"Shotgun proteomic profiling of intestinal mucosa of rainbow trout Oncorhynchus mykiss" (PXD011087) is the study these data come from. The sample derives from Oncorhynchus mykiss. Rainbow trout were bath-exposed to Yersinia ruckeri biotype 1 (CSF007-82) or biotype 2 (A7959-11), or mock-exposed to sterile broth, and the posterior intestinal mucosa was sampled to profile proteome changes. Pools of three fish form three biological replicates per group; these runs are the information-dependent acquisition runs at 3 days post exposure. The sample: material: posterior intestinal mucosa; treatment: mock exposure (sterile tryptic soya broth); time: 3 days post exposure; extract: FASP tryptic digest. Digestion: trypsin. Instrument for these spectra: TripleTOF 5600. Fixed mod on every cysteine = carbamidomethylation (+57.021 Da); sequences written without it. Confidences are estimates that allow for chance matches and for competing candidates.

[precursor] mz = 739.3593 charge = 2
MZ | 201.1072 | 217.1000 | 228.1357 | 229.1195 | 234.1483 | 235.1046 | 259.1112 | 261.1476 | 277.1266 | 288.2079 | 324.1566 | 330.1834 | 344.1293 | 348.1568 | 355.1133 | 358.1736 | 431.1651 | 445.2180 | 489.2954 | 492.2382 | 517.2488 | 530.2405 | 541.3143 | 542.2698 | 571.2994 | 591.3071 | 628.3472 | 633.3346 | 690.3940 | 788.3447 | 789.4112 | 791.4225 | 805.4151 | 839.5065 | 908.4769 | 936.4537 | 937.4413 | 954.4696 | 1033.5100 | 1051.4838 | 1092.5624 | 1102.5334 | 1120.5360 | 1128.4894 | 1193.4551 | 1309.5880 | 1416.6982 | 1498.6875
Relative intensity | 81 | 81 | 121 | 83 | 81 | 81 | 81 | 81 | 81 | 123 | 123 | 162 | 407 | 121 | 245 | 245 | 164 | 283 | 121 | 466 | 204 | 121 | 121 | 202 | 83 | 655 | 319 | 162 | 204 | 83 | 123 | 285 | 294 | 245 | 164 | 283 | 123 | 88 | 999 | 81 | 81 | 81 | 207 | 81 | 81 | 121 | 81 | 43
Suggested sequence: [Gln->pyro-Glu]-QFVSPMDVVSGNSK
Conf.: 90%
Modifications: cyclisation to pyroglutamate on the N-terminus
Formula: C64H100N16O22S
Theoretical neutral mass: 1476.6919 Da
Precursor error: +8.2 ppm
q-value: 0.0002
Stretches of unproven order: Q1-F2, S10-N12, S13-K14
Ion assignments: 234.1483 (y2), 492.2382 (y5), 591.3071 (y6), 690.3940 (y7), 805.4151 (y8), 936.4537 (y9), 1033.5100 (y10), 517.2488 (y10^2), 1120.5360 (y11), 259.1112 (b2), 358.1736 (b3), 445.2180 (b4), 542.2698 (b5), 788.3447 (b7), 1102.5334 (y11-H2O), 330.1834 (a3), 344.1293 (internal PMD), 431.1651 (internal SPMD)